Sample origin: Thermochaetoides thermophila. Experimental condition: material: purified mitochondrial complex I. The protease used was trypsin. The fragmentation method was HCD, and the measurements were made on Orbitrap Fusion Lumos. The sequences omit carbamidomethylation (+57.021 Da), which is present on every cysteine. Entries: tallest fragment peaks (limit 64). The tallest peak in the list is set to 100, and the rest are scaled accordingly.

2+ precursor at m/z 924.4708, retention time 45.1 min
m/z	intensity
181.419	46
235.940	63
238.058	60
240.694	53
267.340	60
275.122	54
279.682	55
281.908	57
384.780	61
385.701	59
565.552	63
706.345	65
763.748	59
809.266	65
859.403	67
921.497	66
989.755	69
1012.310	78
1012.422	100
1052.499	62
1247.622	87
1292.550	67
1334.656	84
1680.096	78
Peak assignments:
m/z 706.345: y7
m/z 1247.622: y12
m/z 1334.656: y13
What it could be:
#1 TLGELSVEDVVQSATGSR	uncertain
Measured neutral mass: 1846.927 Da